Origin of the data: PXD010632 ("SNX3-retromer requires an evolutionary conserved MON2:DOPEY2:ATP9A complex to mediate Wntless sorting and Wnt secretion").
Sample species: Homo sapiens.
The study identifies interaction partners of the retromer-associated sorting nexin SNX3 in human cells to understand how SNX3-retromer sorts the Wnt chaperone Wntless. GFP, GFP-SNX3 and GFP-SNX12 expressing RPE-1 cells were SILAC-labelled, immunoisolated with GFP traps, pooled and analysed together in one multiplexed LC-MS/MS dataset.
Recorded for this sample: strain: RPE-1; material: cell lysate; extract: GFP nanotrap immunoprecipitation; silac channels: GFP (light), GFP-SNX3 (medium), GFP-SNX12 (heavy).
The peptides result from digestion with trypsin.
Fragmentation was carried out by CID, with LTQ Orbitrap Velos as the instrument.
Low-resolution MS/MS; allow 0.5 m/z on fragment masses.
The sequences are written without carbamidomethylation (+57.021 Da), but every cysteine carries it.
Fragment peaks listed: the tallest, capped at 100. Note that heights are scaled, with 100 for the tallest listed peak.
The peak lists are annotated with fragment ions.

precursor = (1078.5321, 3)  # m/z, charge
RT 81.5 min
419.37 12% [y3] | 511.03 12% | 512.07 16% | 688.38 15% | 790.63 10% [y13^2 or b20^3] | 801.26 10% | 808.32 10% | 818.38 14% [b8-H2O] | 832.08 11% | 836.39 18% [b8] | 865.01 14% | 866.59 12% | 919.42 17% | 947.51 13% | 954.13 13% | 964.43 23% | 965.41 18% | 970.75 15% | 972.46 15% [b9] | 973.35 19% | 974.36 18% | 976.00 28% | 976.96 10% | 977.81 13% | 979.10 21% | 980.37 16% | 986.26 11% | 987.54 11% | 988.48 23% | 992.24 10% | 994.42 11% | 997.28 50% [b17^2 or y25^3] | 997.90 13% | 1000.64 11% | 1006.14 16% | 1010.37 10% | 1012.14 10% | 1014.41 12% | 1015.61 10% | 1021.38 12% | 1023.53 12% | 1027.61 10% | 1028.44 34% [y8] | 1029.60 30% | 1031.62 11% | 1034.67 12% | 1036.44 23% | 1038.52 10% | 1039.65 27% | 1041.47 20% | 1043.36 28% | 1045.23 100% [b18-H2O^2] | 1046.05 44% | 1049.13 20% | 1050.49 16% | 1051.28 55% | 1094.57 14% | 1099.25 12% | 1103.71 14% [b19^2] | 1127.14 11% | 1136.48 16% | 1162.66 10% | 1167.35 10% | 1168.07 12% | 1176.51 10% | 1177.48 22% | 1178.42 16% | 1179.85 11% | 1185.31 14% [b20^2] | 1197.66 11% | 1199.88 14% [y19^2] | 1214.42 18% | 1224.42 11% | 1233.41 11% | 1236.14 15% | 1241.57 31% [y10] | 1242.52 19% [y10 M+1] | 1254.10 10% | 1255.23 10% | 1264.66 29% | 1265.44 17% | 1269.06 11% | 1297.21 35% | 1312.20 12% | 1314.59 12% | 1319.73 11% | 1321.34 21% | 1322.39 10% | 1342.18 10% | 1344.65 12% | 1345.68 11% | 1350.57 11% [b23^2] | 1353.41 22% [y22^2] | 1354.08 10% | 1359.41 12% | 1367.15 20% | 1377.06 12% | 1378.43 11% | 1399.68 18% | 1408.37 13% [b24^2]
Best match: EDGNILGHK(+8)LEYNYNSHNVYIM(ox)ADK(+8)QK(+8)
Assignment confidence: 90%
Formula: C122[13C]18H213N33[15N]6O46S
Monoisotopic mass: 3232.5674 Da
Error: +2.2 ppm
Share of listed intensity explained: 23%
Bond coverage: 8 of 26
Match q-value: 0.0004
Organism: Aequorea victoria
Precursor neutral mass: 3232.574 Da
Stretches of unproven order: E1-I5, L6-H8, L10-H17, N18-V19, I21-A23, K25-K27